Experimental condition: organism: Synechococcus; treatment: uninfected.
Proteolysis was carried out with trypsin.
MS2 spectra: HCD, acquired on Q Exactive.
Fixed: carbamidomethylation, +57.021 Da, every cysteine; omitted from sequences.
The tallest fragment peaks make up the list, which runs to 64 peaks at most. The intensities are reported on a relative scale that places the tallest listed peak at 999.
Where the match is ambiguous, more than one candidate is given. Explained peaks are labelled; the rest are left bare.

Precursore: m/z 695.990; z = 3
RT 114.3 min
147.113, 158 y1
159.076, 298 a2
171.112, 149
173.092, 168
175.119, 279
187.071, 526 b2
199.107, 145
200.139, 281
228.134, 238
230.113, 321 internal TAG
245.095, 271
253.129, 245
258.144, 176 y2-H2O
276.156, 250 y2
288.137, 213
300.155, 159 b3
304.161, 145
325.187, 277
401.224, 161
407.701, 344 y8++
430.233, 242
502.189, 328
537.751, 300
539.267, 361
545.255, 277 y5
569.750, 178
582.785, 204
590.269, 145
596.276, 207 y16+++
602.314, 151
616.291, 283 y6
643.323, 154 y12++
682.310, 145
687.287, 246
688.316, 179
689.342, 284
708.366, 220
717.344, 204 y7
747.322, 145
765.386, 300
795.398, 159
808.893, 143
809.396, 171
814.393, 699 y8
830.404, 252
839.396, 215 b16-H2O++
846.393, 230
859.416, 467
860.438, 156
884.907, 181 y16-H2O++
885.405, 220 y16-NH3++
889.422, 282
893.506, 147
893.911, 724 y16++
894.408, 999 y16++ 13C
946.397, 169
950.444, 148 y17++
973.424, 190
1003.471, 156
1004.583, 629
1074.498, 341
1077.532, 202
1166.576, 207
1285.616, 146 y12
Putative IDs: {"GELPEGW[Dioxidation]DKDLPTAGPDEK": "moderate"}
Precursor neutral mass: 2084.948 Da